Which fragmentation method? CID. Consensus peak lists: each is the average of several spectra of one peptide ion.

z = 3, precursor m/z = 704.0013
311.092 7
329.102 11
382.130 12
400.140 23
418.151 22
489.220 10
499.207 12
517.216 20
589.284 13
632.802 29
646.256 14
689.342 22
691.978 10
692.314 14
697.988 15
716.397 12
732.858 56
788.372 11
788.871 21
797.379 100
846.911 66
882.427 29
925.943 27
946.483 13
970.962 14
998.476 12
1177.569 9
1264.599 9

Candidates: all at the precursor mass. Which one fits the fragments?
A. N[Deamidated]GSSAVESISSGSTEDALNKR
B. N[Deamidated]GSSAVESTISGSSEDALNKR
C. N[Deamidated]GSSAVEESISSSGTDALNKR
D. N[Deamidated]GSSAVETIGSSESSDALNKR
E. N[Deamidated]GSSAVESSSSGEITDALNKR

Selected: A, N[Deamidated]GSSAVESISSGSTEDALNKR. A count of matched b and y ions gives 15 for A, 10 for B, 9 for C, 9 for D and 10 for E.

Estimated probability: 0.99
Assignments:
- y15(2+), 797.379
- y16(2+), 846.911
- y14(2+), 732.858
- y12(2+), 632.802
- y17(2+), 882.427
- y18(2+), 925.943
- b5-18, 400.140
- y13(2+), 689.342
- b5, 418.151
- y15-17(2+), 788.871
- b6, 517.216
- parent-18(3+), 697.988
- b7, 646.256
- y11(2+), 589.284
- y8, 946.483
- y6, 716.397
- b6-18, 499.207
- y15-18(2+), 788.372
- b4-18, 329.102
- a6, 489.220
- y11, 1177.569
- y12, 1264.599